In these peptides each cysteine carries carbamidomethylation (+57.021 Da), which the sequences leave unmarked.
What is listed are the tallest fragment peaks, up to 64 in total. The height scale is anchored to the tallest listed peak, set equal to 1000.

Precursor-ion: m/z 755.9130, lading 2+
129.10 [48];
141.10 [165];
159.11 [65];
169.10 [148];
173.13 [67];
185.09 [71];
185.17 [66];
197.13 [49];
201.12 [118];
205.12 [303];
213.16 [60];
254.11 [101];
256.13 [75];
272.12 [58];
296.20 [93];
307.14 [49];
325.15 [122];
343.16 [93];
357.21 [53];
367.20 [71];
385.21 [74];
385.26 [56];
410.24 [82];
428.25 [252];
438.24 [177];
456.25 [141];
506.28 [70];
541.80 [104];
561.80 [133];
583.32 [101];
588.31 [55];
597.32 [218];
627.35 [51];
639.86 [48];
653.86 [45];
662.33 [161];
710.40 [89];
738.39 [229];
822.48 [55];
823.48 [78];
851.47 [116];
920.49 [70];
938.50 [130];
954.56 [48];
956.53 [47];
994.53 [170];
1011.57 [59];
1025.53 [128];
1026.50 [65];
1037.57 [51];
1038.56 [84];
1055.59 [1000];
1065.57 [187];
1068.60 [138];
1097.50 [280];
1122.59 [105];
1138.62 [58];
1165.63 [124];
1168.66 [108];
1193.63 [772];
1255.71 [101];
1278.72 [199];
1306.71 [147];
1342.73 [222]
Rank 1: APSSLPLRGDAQISV (99%)
PTMs: none
Theoretical neutral mass: 1509.8151 Da
Precursor error: -2.4 ppm
Intensity explained: 65%
Protein: Protein 4.2 (EPB42, P16452)
Residues: 481-495
Protein's organism: Homo sapiens
Observed mass: 1509.811 Da
Termini: one end was not made by the enzyme
Residues the ladder does not order: A1-P2, P6-R8, G9-D10, S14-V15
Identified fragments:
129.10 [48] (none);
141.10 [165] (a2);
159.11 [65] (none);
169.10 [148] (b2);
173.13 [67] (int SL-CO);
185.09 [71] (int PS);
185.17 [66] (none);
197.13 [49] (none);
201.12 [118] (int SL);
205.12 [303] (y2);
213.16 [60] (none);
254.11 [101] (int PSS-H2O);
256.13 [75] (b3);
272.12 [58] (int PSS);
296.20 [93] (none);
307.14 [49] (none);
325.15 [122] (b4-H2O);
343.16 [93] (b4);
357.21 [53] (none);
367.20 [71] (none);
385.21 [74] (int PSSL);
385.26 [56] (none);
410.24 [82] (none);
428.25 [252] (y4-H2O);
438.24 [177] (b5-H2O);
456.25 [141] (b5);
506.28 [70] (none);
541.80 [104] (none);
561.80 [133] (none);
583.32 [101] (none);
588.31 [55] (b12-H2O++);
597.32 [218] (b12++);
627.35 [51] (none);
639.86 [48] (none);
653.86 [45] (b13++);
662.33 [161] (none);
710.40 [89] (none);
738.39 [229] (none);
822.48 [55] (b8);
823.48 [78] (none);
851.47 [116] (none);
920.49 [70] (none);
938.50 [130] (none);
954.56 [48] (none);
956.53 [47] (none);
994.53 [170] (b10);
1011.57 [59] (none);
1025.53 [128] (none);
1026.50 [65] (none);
1037.57 [51] (y10-H2O);
1038.56 [84] (y10-NH3);
1055.59 [1000] (y10);
1065.57 [187] (b11);
1068.60 [138] (none);
1097.50 [280] (none);
1122.59 [105] (none);
1138.62 [58] (none);
1165.63 [124] (a12);
1168.66 [108] (y11);
1193.63 [772] (b12);
1255.71 [101] (y12);
1278.72 [199] (a13);
1306.71 [147] (b13);
1342.73 [222] (y13)

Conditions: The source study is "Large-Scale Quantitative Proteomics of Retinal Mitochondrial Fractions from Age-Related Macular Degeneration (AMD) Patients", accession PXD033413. organism=Homo sapiens. The sample: material: retinal pigment epithelium, organelle-enriched fraction; clinical group: early AMD (Minnesota Grading System stage 2). For digestion, trypsin was used. Measured on Orbitrap Fusion Lumos.